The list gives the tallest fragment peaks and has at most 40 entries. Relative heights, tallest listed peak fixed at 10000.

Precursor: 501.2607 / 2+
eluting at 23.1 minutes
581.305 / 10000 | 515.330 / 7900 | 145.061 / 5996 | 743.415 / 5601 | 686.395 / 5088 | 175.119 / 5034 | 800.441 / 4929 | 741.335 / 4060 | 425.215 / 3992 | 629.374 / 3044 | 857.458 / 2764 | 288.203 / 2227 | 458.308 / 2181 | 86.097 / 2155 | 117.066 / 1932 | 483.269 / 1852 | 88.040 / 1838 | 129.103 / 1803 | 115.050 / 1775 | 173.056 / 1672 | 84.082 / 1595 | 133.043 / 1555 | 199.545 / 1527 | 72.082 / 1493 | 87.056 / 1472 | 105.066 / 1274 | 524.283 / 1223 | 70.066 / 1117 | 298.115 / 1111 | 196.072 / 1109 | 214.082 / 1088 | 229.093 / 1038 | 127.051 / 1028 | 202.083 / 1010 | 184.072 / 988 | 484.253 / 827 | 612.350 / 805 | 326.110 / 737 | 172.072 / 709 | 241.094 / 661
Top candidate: SGGGGGNGGLIR
Confidence in the match: secure
Elemental formula: C39H68N16O15
Monoisotopic mass: 1000.5050 Da
Precursor mass error: +1.8 ppm
Matched intensity: 61%
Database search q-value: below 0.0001
Order not fixed by the main ion series: S1-G2, G9-L10
Peak labels:
581.305 / 10000 [unknown] | 515.330 / 7900 [y5+] | 145.061 / 5996 [b2+] | 743.415 / 5601 [y8+] | 686.395 / 5088 [y7+] | 175.119 / 5034 [y1+] | 800.441 / 4929 [y9+] | 741.335 / 4060 [unknown] | 425.215 / 3992 [unknown] | 629.374 / 3044 [y6+] | 857.458 / 2764 [y10+] | 288.203 / 2227 [y2+] | 458.308 / 2181 [y4+] | 86.097 / 2155 [imm. L/I] | 117.066 / 1932 [a2+] | 483.269 / 1852 [unknown] | 88.040 / 1838 [unknown] | 129.103 / 1803 [unknown] | 115.050 / 1775 [int(GG)] | 173.056 / 1672 [unknown] | 84.082 / 1595 [unknown] | 133.043 / 1555 [unknown] | 199.545 / 1527 [unknown] | 72.082 / 1493 [unknown] | 87.056 / 1472 [imm. N] | 105.066 / 1274 [unknown] | 524.283 / 1223 [unknown] | 70.066 / 1117 [unknown] | 298.115 / 1111 [b5-H2O+] | 196.072 / 1109 [unknown] | 214.082 / 1088 [unknown] | 229.093 / 1038 [int(GGN)] | 127.051 / 1028 [b2-H2O+] | 202.083 / 1010 [b3+] | 184.072 / 988 [b3-H2O+] | 484.253 / 827 [unknown] | 612.350 / 805 [y6-NH3+] | 326.110 / 737 [unknown] | 172.072 / 709 [int(GN)] | 241.094 / 661 [b4-H2O+]
Likely also present: DGSC[Carbamidomethyl]GVSYR [z=2] - b2+ 173.056, y3+ 425.215, y4+ 524.283, y5+ 581.305, y6+ 741.335

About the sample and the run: The sample was prepared from Schistosoma mansoni. The sample: material: esophageal fragment; time: adult, 45 days after mouse infection. Proteolysis: trypsin.